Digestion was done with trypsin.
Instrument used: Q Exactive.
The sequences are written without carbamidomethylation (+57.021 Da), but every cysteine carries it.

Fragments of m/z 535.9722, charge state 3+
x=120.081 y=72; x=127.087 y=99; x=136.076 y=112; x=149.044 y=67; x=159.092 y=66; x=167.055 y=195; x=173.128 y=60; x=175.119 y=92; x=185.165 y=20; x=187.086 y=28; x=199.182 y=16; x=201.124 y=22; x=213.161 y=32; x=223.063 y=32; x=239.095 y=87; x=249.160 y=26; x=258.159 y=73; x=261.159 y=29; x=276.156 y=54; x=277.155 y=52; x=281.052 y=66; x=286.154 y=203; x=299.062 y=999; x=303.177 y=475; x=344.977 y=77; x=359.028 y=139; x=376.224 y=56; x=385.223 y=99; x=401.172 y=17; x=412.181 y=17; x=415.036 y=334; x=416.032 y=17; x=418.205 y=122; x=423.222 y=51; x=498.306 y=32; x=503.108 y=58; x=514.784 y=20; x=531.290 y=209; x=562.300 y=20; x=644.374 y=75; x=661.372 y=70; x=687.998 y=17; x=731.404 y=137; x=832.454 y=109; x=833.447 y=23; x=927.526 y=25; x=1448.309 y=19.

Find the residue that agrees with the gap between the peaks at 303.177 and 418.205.
They sit 115.028 apart, and that matches aspartate (D) (residue mass 115.027).

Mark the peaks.
y1 +R (175.119), y2 +Q (303.177), y3 +D (418.205), y4 +L (531.290), y5 +L (644.374), y6 +S (731.404), y7 +T (832.454), b2 +VW (286.154), b3 +V (385.223), b4 +L (498.306), b5 +Y (661.372), y3-NH3 (401.172), y8-H2O (927.526), a2 (258.159), SL-CO internal (173.128), VL-CO internal (185.165), SL internal (201.124), VL internal (213.161), LY-CO internal (249.160), LY internal (277.155), VLY internal (376.224), WVLY internal (562.300), imm. Y (136.076), imm. W (159.092)

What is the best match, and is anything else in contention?
VWVLYLTSLLDQR
P(correct): 99%

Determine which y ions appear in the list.
y1, y2, y3, y4, y5, y6 and y7.

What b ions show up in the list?
b2, b3, b4 and b5.

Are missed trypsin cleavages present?
Count: 0.